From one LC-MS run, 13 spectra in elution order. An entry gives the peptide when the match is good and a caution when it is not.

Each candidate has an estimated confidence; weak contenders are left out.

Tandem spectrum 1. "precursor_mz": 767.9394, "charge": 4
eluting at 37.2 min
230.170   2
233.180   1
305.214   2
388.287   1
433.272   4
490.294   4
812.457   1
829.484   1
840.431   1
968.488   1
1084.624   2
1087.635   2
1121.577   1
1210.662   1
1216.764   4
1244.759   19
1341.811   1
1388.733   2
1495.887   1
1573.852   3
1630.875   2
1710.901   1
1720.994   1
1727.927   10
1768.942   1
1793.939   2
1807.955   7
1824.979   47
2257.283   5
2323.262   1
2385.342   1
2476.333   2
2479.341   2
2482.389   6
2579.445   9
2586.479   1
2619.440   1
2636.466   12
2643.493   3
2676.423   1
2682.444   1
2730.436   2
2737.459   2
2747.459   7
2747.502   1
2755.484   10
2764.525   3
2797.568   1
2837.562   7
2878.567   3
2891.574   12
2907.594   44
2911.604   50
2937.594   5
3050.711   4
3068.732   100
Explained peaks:
840.431 → y9
968.488 → y10 +Q
1573.852 → y16
1630.875 → y17 +G
1727.927 → y18 +P
1824.979 → y19 +P
2257.283 → y20 +K[+304.2071]
2385.342 → y21 +Q
2482.389 → y22 +P
2579.445 → y23 +P
2636.466 → y24 +G
433.272 → b1 +[+304.2071]-Q
490.294 → b2 +G
812.457 → b5 +PPQ
1244.759 → b6 +K[+304.2071]
1341.811 → b7 +P
1495.887 → b9 +PG
1720.994 → b12 +PAG
2586.479 → b20
2643.493 → b21 +G
2797.568 → b23 +PG
1121.577 → y11-NH3
1388.733 → y14-NH3
1710.901 → y18-NH3
1807.955 → y19-NH3
2619.440 → y24-NH3
1216.764 → a6
3068.732 → precursor
305.214 → intact tag
Best match: [+304.2071]-QGPPQK[+304.2071]PPGPAGPIR[+14.0157]QASQAGPGPR (prob. 0.90)
Modifications: a TMTpro tag on the N-terminus, a TMTpro tag on K6 and methylation on R15 | Precursor mass error: -0.1 ppm | Matched intensity: 59%

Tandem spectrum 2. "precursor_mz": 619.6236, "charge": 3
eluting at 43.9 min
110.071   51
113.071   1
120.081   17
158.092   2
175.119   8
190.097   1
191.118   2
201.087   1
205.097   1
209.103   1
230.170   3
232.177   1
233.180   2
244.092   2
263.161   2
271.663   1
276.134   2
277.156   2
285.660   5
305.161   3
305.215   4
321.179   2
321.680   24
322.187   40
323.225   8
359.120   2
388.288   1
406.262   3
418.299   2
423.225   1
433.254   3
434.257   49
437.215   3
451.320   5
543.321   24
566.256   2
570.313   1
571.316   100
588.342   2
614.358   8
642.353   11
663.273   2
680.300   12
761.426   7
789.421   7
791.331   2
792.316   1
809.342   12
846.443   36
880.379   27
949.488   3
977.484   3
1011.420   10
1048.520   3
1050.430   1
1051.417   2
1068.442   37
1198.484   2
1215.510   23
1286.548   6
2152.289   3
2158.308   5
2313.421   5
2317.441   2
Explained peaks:
175.119 → y1 +R
322.187 → y2 +F
437.215 → y3 +D
566.256 → y4 +E
680.300 → y5 +N
809.342 → y6 +E
880.379 → y7 +A
1011.420 → y8 +M
1068.442 → y9 +G
1215.510 → y10 +F
1286.548 → y11 +A
434.257 → b1 +[+304.2071]-Q[+0.9840]
571.316 → b2 +H
642.353 → b3 +A
321.680 → b3++
789.421 → b4 +F
846.443 → b5 +G
977.484 → b6 +M
1048.520 → b7 +A
158.092 → y1-NH3
305.161 → y2-NH3
663.273 → y5-NH3
791.331 → y6-H2O
792.316 → y6-NH3
1050.430 → y9-H2O
1051.417 → y9-NH3
1198.484 → y10-NH3
277.156 → b2-H2O++
406.262 → a1
543.321 → a2
614.358 → a3
761.426 → a4
949.488 → a6
201.087 → internal AE
205.097 → internal FG
209.103 → internal HA
244.092 → internal EN
276.134 → internal AFG
359.120 → internal NED
110.071 → immonium H
120.081 → immonium F
305.215 → intact tag
Best match: [+304.2071]-Q[+0.9840]HAFGMAENEDFR (prob. 0.99)
Modifications: a TMTpro tag on the N-terminus and deamidation on Q1 | Precursor mass error: +0.3 ppm | Matched intensity: 90%

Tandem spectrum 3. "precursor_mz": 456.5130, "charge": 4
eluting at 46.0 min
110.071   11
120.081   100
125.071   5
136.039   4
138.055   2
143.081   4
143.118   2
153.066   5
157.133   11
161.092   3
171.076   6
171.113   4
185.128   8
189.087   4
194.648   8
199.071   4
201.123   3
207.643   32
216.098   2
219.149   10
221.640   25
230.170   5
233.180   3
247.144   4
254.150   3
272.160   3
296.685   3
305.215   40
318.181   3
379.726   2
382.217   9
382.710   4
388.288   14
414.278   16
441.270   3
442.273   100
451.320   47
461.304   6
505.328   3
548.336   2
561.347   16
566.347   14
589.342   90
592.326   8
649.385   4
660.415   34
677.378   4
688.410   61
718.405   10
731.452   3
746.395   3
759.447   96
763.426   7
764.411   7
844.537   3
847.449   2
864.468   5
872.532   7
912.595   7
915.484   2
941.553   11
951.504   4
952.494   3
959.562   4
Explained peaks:
451.320 → y1 +K[+304.2071]
566.347 → y2 +D
649.385 → y3 +T[-18.0106]
763.426 → y4 +N
382.217 → y4++
864.468 → y5 +T
951.504 → y6 +S
442.273 → b1 +[+304.2071]-H
221.640 → b1++
589.342 → b2 +F
688.410 → b3 +V
759.447 → b4 +A
872.532 → b5 +L
959.562 → b6 +S
548.336 → y2-H2O
746.395 → y4-NH3
847.449 → y5-NH3
941.553 → b6-H2O
414.278 → a1
561.347 → a2
660.415 → a3
731.452 → a4
844.537 → a5
143.118 → internal VA-CO
157.133 → internal AL-CO
161.092 → internal ST-CO
171.076 → internal T[-18.0106]D-CO
171.113 → internal VA
185.128 → internal AL
189.087 → internal ST
199.071 → internal T[-18.0106]D
201.123 → internal LS
216.098 → internal TN
219.149 → internal FV-CO
247.144 → internal FV
254.150 → internal ALS-H2O
272.160 → internal ALS
318.181 → internal FVA
110.071 → immonium H
120.081 → immonium F
305.215 → intact tag
Best match: [+304.2071]-HFVALSTNT[-18.0106]DK[+304.2071] (prob. 0.85)
Modifications: a TMTpro tag on the N-terminus, dehydration on T9 and a TMTpro tag on K11 | Precursor mass error: -0.3 ppm | Matched intensity: 85%

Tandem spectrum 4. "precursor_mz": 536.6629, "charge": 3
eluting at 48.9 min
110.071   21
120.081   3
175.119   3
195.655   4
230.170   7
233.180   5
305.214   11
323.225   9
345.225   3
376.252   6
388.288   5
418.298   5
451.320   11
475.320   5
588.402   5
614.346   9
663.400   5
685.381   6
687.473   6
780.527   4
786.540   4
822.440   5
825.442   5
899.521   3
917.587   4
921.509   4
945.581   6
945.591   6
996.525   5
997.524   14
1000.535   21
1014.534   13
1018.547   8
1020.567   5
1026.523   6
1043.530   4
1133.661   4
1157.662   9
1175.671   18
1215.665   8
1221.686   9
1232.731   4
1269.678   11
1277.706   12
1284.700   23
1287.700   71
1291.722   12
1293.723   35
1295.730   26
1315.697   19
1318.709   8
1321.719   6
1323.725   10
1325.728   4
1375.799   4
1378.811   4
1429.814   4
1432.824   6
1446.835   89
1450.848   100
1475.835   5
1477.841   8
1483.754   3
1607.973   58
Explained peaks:
451.320 → y1 +K[+304.2071]
685.381 → y3 +PD[+21.9819]
822.440 → y4 +H
921.509 → y5 +V
1133.661 → y7 +LV
1232.731 → y8 +V
376.252 → b1 +[+304.2071]-A
475.320 → b2 +V
588.402 → b3 +L
687.473 → b4 +V
786.540 → b5 +V
1157.662 → b8 +HPD[+21.9819]
1607.973 → precursor
110.071 → immonium H
305.214 → intact tag
Best match: [+304.2071]-AVLVVHPDK[+304.2071] with a sodium ion in place of a proton (+21.982 Da); the site is not settled (prob. 0.40)

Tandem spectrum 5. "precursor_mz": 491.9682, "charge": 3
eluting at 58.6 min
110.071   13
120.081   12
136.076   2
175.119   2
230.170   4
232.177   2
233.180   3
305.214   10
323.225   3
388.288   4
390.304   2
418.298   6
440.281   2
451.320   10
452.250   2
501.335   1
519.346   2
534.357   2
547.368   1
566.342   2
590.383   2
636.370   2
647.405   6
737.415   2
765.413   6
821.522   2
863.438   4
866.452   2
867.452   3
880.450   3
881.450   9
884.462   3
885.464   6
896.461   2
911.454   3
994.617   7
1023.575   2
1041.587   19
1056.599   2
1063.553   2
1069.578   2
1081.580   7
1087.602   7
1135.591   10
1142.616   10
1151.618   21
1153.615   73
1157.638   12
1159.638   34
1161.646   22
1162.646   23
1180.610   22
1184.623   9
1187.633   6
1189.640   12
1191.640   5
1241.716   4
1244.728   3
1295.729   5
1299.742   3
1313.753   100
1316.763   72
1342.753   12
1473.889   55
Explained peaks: no ion series assigned
Best match: unassigned

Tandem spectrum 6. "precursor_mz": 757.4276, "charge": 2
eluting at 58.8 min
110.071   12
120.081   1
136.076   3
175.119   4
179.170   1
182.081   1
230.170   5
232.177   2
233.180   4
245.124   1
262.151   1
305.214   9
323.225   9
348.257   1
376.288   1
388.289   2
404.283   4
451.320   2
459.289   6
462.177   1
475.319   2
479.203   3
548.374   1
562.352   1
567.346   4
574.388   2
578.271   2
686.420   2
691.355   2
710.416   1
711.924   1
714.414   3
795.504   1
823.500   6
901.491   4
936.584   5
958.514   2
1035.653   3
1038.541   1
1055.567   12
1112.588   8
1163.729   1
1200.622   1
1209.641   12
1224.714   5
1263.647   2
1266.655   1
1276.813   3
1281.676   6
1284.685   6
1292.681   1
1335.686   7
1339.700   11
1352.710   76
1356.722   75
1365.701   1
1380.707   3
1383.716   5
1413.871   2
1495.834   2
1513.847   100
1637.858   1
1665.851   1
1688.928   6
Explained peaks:
175.119 → y1 +R
262.151 → y2 +S
479.203 → y4 +GC[+57.0215]
578.271 → y5 +V
691.355 → y6 +L
901.491 → y8 +PL
958.514 → y9 +G
1055.567 → y10 +P
1112.588 → y11 +G
459.289 → b2 +[+304.2071]-PG
710.416 → b5 +PGP
823.500 → b6 +L
936.584 → b7 +L
1035.653 → b8 +V
245.124 → y2-NH3
462.177 → y4-NH3
1038.541 → y10-NH3
795.504 → a6
1513.847 → precursor
305.214 → intact tag
Best match: [+304.2071]-PGPGPLLVGC[+57.0215]SR (prob. 0.90)
Modifications: a TMTpro tag on the N-terminus and carbamidomethylation on C10 | Precursor mass error: -0.1 ppm | Matched intensity: 37%

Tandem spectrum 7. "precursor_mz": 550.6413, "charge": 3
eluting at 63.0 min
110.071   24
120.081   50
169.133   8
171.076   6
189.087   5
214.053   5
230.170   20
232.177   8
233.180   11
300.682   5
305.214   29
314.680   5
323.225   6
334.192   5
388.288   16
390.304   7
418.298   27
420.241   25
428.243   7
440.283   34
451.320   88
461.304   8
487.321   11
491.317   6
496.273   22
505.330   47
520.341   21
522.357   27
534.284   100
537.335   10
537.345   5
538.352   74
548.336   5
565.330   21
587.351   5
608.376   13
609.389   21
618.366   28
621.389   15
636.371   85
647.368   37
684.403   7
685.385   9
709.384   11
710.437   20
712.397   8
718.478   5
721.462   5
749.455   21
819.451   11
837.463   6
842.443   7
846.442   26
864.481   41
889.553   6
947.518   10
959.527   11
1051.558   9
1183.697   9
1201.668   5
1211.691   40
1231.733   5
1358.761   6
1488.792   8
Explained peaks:
451.320 → y1 +K[+304.2071]
538.352 → y2 +S
685.385 → y3 +M[+15.9949]
418.298 → b1 +[+304.2071]-L
505.330 → b2 +S
636.371 → b3 +M
749.455 → b4 +I
864.481 → b5 +N[+0.9840]
520.341 → y2-H2O
621.389 → y3-CH4SO
334.192 → y3-H2O++
837.463 → y5-CH4SO
487.321 → b2-H2O
618.366 → b3-H2O
947.518 → b6-H2O
390.304 → a1
608.376 → a3
721.462 → a4
305.214 → intact tag
Best match: [+304.2071]-LSMIN[+0.9840]TM[+15.9949]SK[+304.2071] (prob. 0.99)
Modifications: a TMTpro tag on the N-terminus, deamidation on N5, oxidation on M7 and a TMTpro tag on K9 | Precursor mass error: -0.3 ppm | Matched intensity: 44%

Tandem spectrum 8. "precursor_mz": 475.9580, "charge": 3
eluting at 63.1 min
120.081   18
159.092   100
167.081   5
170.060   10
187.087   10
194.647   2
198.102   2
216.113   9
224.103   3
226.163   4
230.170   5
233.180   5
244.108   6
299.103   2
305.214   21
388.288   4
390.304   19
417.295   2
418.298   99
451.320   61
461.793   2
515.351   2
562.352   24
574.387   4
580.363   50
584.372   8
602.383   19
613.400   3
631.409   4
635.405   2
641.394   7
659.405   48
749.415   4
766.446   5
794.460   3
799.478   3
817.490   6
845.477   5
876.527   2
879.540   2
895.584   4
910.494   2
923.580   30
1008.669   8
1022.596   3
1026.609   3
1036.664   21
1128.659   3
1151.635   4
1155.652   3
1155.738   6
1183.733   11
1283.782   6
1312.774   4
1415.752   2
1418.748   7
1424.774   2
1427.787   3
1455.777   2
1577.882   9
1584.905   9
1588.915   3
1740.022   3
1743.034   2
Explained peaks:
451.320 → y1 +K[+304.2071]
226.163 → y1++
580.363 → y2 +E
766.446 → y3 +W
910.494 → y5 +SG
418.298 → b1 +[+304.2071]-L
515.351 → b2 +P
602.383 → b3 +S
659.405 → b4 +G
845.477 → b5 +W
562.352 → y2-H2O
749.415 → y3-NH3
584.372 → b3-H2O
641.394 → b4-H2O
390.304 → a1
574.387 → a3
631.409 → a4
817.490 → a5
216.113 → internal GW-CO
244.108 → internal GW
159.092 → immonium W
305.214 → intact tag
Best match: [+304.2071]-LPSGWEK[+304.2071] picked at isotope +1 (prob. 0.90)
Modifications: a TMTpro tag on the N-terminus and a TMTpro tag on K7 | Matched intensity: 68%

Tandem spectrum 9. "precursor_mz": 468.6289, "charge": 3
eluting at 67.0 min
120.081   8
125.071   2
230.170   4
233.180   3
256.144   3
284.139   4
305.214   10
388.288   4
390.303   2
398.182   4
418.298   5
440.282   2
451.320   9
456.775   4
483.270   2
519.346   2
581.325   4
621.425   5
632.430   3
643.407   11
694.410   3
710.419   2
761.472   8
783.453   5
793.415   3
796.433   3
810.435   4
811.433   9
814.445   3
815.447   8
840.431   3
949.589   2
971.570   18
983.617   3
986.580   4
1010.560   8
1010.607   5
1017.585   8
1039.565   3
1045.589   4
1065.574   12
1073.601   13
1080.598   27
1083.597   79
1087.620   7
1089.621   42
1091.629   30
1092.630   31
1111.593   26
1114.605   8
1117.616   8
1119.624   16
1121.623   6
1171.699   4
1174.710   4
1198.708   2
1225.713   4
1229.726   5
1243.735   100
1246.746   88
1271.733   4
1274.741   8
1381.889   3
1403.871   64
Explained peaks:
451.320 → y1 +K[+304.2071]
621.425 → y3 +VA
986.580 → y6 +TLE[+21.9819]
418.298 → b1 +[+304.2071]-I
519.346 → b2 +T
632.430 → b3 +L
783.453 → b4 +E[+21.9819]
390.303 → a1
1403.871 → precursor
305.214 → intact tag
Best match: [+304.2071]-ITLEVAK[+304.2071] with a sodium ion in place of a proton (+21.982 Da) (unlocalised) (prob. 0.40)

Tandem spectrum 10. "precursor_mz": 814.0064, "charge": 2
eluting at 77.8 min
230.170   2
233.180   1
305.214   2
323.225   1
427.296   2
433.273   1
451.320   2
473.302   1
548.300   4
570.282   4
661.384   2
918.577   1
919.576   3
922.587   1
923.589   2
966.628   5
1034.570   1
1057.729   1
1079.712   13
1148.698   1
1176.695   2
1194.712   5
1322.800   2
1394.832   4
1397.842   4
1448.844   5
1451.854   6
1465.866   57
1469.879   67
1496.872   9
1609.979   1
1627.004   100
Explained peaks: no ion series assigned
Best match: none found

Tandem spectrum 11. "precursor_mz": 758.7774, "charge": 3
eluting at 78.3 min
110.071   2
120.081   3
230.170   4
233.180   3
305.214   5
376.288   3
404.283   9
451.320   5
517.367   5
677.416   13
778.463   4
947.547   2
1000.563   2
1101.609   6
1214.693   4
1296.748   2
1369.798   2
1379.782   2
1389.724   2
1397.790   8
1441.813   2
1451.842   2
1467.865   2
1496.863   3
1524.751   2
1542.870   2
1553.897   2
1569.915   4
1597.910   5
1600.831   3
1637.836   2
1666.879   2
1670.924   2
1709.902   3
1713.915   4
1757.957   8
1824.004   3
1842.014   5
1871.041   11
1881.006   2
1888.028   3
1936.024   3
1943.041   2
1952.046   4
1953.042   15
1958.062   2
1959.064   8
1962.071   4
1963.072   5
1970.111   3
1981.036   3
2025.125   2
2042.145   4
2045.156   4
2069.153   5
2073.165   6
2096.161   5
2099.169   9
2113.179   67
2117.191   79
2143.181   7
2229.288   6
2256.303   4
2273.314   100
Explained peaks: no ion series assigned
Best match: no confident match

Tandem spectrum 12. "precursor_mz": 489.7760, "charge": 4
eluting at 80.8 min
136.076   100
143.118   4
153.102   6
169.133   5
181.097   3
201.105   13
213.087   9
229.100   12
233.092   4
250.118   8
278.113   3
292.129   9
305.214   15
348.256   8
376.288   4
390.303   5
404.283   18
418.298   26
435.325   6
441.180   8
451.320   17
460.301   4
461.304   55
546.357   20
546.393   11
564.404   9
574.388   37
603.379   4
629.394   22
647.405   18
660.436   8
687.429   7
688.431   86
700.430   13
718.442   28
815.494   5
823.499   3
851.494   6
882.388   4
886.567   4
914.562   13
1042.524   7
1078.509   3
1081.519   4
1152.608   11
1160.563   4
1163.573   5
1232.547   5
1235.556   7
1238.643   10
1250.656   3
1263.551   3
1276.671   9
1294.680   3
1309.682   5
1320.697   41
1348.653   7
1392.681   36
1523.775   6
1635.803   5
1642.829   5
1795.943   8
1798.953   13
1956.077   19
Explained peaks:
451.320 → y1 +K[+304.2071]
564.404 → y2 +L
1042.524 → y6
1238.643 → y8 +PV
1309.682 → y9 +A
418.298 → b1 +[+304.2071]-L
546.357 → b2 +Q
647.405 → b3 +T
718.442 → b4 +A
815.494 → b5 +P
914.562 → b6 +V
1392.681 → b10
546.393 → y2-H2O
629.394 → b3-H2O
700.430 → b4-H2O
390.303 → a1
886.567 → a6
1956.077 → precursor
305.214 → intact tag
Best match: [+304.2071]-LQTAPVPMPDLK[+304.2071] plus a calcium ion in place of two protons (+37.947 Da), site not determined (prob. 0.90)

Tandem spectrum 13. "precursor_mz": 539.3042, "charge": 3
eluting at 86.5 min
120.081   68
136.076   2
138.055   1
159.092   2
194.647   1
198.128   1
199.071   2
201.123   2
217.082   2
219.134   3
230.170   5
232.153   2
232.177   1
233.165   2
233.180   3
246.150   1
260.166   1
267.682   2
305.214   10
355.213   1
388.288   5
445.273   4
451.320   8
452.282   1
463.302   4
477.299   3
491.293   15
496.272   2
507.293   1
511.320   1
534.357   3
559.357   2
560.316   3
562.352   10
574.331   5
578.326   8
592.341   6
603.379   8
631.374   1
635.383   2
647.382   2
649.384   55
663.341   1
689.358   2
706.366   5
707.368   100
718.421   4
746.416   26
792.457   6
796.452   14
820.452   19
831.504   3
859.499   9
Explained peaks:
451.320 → y1 +K[+304.2071]
534.357 → y2 +T[-18.0106]
267.682 → y2++
649.384 → y3 +D
796.452 → y4 +F
491.293 → b1 +[+304.2071]-W
592.341 → b2 +T
707.368 → b3 +D
820.452 → b4 +L
631.374 → y3-H2O
574.331 → b2-H2O
689.358 → b3-H2O
463.302 → a1
792.457 → a4
199.071 → internal DT[-18.0106]
217.082 → internal TD
120.081 → immonium F
159.092 → immonium W
305.214 → intact tag
Best match: [+304.2071]-WTDLFDT[-18.0106]K[+304.2071] (prob. 0.80) or [+304.2071]-WTDLFD[-18.0106]TK[+304.2071] (prob. 0.05)

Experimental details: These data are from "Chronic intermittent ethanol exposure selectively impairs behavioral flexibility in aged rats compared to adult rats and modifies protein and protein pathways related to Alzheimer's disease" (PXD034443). The material is from Rattus norvegicus. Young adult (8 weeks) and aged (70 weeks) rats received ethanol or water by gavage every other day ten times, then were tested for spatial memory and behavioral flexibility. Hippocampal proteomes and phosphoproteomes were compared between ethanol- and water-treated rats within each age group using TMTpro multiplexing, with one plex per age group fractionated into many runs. Sample details: material: hippocampus; time: aged (70 weeks old at start); tmt mix: ethanol gavage and water gavage rats; fraction: 11. Digest: trypsin. The peptides were measured on Q Exactive HF.